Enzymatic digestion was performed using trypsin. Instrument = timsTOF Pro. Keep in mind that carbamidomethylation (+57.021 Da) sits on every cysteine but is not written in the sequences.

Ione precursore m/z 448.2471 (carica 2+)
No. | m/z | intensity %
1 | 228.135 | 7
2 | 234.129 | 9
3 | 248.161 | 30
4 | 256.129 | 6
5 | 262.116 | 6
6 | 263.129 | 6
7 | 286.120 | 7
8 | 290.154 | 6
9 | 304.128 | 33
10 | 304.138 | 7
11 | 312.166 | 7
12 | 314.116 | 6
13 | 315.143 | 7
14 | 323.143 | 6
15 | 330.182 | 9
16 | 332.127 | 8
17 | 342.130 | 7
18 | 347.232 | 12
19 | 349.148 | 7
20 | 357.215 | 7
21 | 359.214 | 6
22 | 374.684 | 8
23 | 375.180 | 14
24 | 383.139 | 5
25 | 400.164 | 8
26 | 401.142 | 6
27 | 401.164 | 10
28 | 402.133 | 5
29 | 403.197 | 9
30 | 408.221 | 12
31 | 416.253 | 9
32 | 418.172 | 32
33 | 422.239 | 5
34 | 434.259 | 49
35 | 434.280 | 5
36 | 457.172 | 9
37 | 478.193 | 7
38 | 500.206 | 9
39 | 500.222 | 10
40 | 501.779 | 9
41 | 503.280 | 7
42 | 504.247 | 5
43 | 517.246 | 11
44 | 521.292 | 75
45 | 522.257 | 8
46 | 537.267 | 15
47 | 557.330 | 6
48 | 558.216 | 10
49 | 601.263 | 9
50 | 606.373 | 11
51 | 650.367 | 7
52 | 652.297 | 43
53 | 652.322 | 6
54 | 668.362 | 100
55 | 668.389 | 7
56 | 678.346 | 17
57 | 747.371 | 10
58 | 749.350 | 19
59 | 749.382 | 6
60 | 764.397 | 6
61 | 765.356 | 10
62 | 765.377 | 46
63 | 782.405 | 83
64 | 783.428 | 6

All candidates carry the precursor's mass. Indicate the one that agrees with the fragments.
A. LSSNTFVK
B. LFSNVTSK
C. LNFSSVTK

Choose C, LNFSSVTK. Matched b and y ions per candidate: 2 for A, 3 for B and 8 for C.

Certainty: firm
Fragment annotation: 248.161 [y(2)]; 347.232 [y(3)]; 434.259 [y(4)]; 521.292 [y(5)]; 668.362 [y(6)]; 782.405 [y(7)]; 228.135 [b(2)]; 749.382 [b(7)]; 416.253 [y(4)-H2O]; 503.280 [y(5)-H2O]; 764.397 [y(7)-H2O]; 765.377 [y(7)-NH3]; 349.148 [int NFS]